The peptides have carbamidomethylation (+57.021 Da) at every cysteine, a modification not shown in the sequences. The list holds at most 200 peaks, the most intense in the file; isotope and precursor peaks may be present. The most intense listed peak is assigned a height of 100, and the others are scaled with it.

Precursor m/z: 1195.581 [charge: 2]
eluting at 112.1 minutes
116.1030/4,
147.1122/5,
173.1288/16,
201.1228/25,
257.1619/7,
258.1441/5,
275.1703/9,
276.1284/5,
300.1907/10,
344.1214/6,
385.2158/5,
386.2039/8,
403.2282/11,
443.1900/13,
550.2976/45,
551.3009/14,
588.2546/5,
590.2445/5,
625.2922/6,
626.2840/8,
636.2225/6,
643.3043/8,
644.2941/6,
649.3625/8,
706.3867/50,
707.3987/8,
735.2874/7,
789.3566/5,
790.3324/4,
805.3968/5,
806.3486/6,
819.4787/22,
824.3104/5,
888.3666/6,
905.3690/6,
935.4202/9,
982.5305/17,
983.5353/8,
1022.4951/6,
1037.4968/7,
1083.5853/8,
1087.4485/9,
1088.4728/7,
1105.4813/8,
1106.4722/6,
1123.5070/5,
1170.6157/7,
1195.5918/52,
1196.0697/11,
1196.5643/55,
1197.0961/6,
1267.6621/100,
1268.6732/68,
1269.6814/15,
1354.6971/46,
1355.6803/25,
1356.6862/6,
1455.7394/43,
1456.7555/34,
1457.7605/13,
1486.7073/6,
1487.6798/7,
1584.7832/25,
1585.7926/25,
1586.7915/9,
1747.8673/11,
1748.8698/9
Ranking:
- SIVGGNDYETSPSTYLGVFQQK - 0.99
Elemental formula: C106H160N26O37
Explained intensity: 66%
Backbone bonds with an ion: 17 of 21
Neutral mass: 2389.147 Da
Assignments: {"147.1122": "y1", "173.1288": "a2", "201.1228": "b2", "257.1619": "y2-18", "258.1441": "y2-17", "275.1703": "y2", "300.1907": "b3", "344.1214": "internal GGND", "385.2158": "y3-18", "386.2039": "y3-17", "403.2282": "y3", "550.2976": "y4", "551.3009": "y4+i", "625.2922": "b7-18", "626.2840": "b7-17", "643.3043": "b7", "649.3625": "y5", "706.3867": "y6", "819.4787": "y7", "935.4202": "b9", "982.5305": "y8", "983.5353": "y8+i", "1083.5853": "y9", "1105.4813": "b11-18", "1170.6157": "y10", "1267.6621": "y11", "1268.6732": "y11+i", "1269.6814": "y11+2i", "1354.6971": "y12", "1455.7394": "y13", "1584.7832": "y14", "1585.7926": "y14+i", "1586.7915": "y14+2i", "1747.8673": "y15", "1748.8698": "y15+i"}

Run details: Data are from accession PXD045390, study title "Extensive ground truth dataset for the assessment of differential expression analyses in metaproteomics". Proteolysis: trypsin. Note that the data were acquired on Orbitrap Exploris 480 with HCD fragmentation.